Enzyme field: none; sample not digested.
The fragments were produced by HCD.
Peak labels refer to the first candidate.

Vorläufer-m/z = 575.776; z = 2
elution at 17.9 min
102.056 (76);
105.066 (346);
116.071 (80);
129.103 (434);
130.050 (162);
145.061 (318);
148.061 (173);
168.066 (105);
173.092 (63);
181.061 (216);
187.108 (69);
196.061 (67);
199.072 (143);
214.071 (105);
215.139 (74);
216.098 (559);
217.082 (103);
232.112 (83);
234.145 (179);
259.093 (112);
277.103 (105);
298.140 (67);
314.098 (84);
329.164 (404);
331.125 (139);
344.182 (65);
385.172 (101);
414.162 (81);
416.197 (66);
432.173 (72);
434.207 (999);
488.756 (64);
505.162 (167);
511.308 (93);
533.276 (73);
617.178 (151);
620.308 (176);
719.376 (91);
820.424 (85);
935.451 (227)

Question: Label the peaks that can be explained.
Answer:
ion	m/z
y2	234.15
y4	434.21
y5	533.28
y6	620.31
y7	719.38
y8	820.42
y9	935.45
b2	216.10
b3	331.13
b4	432.17
y4-H2O	416.20
b2-NH3	199.07
b3-NH3	314.10
b4-H2O	414.16
internal-VS	187.11
internal-DT	217.08
internal-CK	232.11
internal-PCK	329.16

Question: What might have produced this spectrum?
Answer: SQDTVSVPCKS [99%]

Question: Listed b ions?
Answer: b2, b3 and b4.

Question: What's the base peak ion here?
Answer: At m/z 434.207: y4, corresponding to the last 4 residues (PCKS), charge 1+.